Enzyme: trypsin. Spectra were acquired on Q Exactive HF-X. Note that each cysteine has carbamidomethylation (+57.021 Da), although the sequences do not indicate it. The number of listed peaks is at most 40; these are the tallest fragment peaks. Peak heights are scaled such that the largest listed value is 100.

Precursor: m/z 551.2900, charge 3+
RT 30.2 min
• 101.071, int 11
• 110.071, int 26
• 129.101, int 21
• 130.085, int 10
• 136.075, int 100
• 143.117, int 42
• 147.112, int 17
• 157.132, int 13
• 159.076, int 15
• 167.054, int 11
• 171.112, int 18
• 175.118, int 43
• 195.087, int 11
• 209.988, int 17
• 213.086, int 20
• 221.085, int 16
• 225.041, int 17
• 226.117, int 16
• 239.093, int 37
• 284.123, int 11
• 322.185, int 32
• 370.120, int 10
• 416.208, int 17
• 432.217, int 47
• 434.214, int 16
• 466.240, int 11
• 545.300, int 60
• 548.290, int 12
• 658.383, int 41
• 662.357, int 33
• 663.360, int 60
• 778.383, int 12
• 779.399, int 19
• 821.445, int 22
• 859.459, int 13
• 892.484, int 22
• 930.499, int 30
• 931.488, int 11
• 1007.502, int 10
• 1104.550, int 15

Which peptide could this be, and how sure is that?
- HGKPQPDAYLLGAER (99%)

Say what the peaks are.
Y immonium (136.075), y5 (545.300), y4 (432.217), y1 (175.118), int(LG-CO) (143.117), y6 (658.383), H immonium (110.071), y7 (821.445), y8 (892.484), int(PD) (213.086), int(LG) (171.112), b8++ (416.208), int(PQ) (226.117), y10 (1104.550), b5 (548.290), Q immonium (101.071), int(PDA) (284.123), b2 (195.087), y9 (1007.502)